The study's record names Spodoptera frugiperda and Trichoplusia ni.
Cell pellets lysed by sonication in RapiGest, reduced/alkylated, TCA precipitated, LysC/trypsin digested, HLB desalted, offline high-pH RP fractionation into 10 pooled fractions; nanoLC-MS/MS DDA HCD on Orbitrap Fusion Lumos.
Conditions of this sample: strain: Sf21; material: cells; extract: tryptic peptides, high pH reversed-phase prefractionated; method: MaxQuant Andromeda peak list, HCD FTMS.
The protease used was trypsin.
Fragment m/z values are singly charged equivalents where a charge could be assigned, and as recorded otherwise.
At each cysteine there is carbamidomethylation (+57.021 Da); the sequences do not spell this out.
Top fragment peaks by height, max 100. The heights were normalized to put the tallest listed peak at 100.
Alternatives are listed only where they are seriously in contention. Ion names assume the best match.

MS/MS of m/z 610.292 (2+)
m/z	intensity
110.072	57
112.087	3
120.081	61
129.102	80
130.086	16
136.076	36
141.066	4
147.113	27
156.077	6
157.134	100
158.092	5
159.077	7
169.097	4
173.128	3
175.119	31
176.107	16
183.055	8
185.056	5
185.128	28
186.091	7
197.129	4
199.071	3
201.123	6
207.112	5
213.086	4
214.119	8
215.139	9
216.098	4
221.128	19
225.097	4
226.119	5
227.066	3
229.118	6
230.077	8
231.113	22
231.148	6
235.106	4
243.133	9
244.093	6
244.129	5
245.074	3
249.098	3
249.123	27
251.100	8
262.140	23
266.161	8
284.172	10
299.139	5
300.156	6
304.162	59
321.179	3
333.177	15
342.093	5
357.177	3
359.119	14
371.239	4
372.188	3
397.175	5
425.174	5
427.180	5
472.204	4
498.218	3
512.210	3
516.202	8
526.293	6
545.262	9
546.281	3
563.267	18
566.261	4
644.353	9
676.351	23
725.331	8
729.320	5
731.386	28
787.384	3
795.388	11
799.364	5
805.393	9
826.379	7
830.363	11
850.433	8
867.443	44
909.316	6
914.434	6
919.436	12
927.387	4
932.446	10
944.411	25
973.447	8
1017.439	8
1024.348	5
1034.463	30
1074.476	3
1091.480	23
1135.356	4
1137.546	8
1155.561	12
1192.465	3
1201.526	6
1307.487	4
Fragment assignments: 112.09 (imm R-NH3) | 120.08 (imm F) | 136.08 (imm Y) | 158.09 (y_1-NH3+) | 175.12 (y_1+) | 304.16 (y_2+) | 566.26 (y_4+) | 729.32 (y_5+) | 830.36 (y_6+) | 927.39 (y_7-NH3+) | 944.41 (y_7+) | 1091.48 (y_8+)
Hits: {"KFNTYFDER": "very strong"}
PTMs: none
Formula: C56H78N14O17
Bonds covered: 7 of 8
Measured neutral mass: 1218.569 Da
Another precursor seems to contribute: ALDNELETADK, 2+, precursor 609.80. Ions: 147.11 (y_1+) | 185.13 (b_2+) | 262.14 (y_2+) | 300.16 (b_3+) | 333.18 (y_3+) | 563.27 (y_5+) | 676.35 (y_6+) | 805.39 (y_7+) | 919.44 (y_8+) | 1034.46 (y_9+)